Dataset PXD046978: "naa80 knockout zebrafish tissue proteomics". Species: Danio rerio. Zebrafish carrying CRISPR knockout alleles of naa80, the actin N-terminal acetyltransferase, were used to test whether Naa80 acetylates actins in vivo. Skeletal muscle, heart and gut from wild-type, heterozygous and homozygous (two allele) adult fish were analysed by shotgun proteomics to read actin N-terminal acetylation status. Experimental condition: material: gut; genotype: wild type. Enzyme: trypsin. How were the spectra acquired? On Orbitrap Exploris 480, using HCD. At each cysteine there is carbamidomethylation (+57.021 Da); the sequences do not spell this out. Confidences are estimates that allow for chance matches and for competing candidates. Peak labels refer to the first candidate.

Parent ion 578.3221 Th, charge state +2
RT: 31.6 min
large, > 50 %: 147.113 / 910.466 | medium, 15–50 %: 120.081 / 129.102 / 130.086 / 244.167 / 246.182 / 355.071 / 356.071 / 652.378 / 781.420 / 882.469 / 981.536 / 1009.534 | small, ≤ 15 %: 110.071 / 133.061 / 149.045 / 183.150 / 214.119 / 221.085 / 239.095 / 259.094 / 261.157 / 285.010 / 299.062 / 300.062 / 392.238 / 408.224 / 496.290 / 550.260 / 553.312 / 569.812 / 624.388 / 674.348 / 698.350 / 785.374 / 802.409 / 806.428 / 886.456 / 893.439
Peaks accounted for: 129.10: y1-H2O, 130.09: y1-NH3, 147.11: y1, 246.18: y2, 259.09: int. EE, 496.29: b4, 553.31: b5, 569.81: p-NH3++, 624.39: a6, 652.38: b6, 781.42: b7, 882.47: a8, 886.46: y8, 893.44: b8-NH3, 910.47: b8, 981.54: y9-H2O, 1009.53: b9
Assignment: RLPEGVEEVK
Estimated confidence: 0.99
Mods: none | Molecular formula: C50H86N14O17 | Calculated monoisotopic mass: 1154.6295 Da | Matched intensity: 59% | Taxon: Danio rerio | Measured neutral mass: 1154.630 Da | Order not fixed by the main ion series: R1-L2, P3-E4